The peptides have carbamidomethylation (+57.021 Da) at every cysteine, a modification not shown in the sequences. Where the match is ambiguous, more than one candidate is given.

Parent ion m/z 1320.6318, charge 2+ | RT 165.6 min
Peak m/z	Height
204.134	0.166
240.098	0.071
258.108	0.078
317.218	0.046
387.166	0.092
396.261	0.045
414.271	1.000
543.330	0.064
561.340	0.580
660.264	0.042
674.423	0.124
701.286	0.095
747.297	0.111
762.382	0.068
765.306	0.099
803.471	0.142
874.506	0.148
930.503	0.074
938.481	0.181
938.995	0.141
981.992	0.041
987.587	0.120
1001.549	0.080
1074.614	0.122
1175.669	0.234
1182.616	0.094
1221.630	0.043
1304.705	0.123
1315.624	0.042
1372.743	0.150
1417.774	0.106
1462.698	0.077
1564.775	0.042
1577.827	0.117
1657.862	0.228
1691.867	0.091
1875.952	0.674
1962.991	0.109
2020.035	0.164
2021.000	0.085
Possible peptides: {"EQFSQ[Deamidated]GSPSNCLETSLAEIFPLGK": "95%"}
PTMs: deamidation on Q5
Formula: C115H178N28O41S
Monoisotopic mass: 2639.2425 Da
Matched intensity: 75%
Bond coverage: 16 of 23
Source protein: Fructose-2,6-bisphosphatase TIGAR (TIGAR, Q9NQ88)
Peak labels:
y2: 204.134
b2-H2O: 240.098
b2: 258.108
y3: 317.218
b3-H2O: 387.166
y4-H2O: 396.261
y4: 414.271
y5: 561.340
b6-H2O: 660.264
y6: 674.423
b7-H2O: 747.297
b7: 765.306
y7: 803.471
y8: 874.506
y17++: 938.481
y18++: 981.992
y9: 987.587
y10: 1074.614
y11: 1175.669
y12: 1304.705
y14: 1577.827
y15: 1691.867
y17: 1875.952
y18: 1962.991

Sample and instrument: Sample from Homo sapiens. Conditions of this sample: run type: fraction series; material: cell lysate tryptic digest; method: 2D SCX-RP UHPLC-MS/MS, long gradients; fraction: SCX 10 mM salt step. The proteins were cleaved with trypsin. Fragmentation was carried out by HCD.